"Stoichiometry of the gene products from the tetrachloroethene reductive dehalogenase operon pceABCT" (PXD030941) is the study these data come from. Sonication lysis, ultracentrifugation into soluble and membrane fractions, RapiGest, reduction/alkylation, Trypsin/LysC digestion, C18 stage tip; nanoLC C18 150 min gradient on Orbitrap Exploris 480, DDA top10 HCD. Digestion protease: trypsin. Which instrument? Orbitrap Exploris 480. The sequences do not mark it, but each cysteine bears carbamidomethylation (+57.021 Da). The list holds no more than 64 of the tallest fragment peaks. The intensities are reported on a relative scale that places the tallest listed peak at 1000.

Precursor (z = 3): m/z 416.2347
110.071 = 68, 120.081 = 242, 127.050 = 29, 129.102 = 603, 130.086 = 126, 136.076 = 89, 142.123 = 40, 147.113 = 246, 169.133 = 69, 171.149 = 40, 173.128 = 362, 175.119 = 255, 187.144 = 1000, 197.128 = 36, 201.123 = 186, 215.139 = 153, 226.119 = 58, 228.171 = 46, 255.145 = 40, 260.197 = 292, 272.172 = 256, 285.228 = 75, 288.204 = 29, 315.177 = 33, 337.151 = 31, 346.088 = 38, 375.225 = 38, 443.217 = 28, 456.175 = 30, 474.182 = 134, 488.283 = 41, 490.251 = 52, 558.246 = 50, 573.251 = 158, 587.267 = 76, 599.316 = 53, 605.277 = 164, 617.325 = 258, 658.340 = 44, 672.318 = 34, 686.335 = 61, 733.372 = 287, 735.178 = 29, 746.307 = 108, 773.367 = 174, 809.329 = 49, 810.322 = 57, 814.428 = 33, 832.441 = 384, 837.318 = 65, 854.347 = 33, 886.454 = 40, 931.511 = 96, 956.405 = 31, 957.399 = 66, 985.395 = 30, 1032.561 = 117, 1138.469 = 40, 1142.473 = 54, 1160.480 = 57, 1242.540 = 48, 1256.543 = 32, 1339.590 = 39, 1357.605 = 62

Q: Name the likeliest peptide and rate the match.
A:
- TLTVVKDDDIK [0.99]

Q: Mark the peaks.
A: y1-H2O = 129.102, y1-NH3 = 130.086, y1 = 147.113, int TV-CO = 173.128, a2 = 187.144, b2-H2O = 197.128, int TV = 201.123, b2 = 215.139, int VK = 228.171, y2 = 260.197, int DDD = 346.088, y3 = 375.225, int KDDD = 474.182, y4 = 490.251, y5-H2O = 587.267, y5 = 605.277, y6 = 733.372, y7-H2O = 814.428, y7 = 832.441, y8 = 931.511, y9 = 1032.561

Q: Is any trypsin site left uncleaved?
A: No cut occurred after K6, so the count is 1.

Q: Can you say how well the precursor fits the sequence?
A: From the calculated m/z, 416.2345, an error of +0.5 ppm follows.